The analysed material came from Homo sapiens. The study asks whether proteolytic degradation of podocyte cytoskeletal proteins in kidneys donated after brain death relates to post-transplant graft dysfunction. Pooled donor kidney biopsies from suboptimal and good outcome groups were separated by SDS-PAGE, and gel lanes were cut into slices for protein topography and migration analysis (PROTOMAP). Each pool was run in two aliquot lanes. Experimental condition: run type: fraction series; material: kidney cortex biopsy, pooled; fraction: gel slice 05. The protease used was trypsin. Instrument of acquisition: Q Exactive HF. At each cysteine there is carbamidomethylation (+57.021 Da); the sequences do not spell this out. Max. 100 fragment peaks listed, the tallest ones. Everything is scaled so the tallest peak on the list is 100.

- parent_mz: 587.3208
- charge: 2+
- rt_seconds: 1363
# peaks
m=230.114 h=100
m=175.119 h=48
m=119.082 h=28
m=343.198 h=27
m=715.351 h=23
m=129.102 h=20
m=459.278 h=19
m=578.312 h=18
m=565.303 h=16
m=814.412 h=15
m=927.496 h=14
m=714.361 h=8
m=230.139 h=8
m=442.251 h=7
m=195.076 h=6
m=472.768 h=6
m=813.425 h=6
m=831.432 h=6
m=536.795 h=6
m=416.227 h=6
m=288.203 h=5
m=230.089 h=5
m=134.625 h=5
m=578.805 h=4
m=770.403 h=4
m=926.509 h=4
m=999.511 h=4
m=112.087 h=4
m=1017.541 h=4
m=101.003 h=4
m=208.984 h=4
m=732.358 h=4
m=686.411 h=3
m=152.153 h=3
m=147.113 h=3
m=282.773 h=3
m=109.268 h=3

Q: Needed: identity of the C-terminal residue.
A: That is arginine (R).

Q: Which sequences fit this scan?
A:
* TQIVSADQRR (0.99)

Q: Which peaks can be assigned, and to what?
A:
112.087  immonium R-NH3
175.119  y1+
230.114  b2+
343.198  b3+
416.227  y7++
442.251  y3-NH3+
459.278  y3+
472.768  y8++
536.795  y9++
578.312  parent-H2O++
578.805  parent-NH3++
714.361  y6-H2O+
715.351  b7+
813.425  y7-H2O+
814.412  y7-NH3+
831.432  y7+
926.509  y8-H2O+
927.496  y8-NH3+
999.511  b9+

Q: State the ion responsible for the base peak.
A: The peak at m/z 230.114 is assigned to b2+, which represents the first 2 residues (TQ), charge 1+.

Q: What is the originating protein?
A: Unconventional myosin-Vb (MYO5B, Q9ULV0), residues 1266 to 1275.

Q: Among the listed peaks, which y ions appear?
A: y1, y3, y7, y8 and y9.

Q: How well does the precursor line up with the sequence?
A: m/z (calc) = 587.3204; error = +0.7 ppm.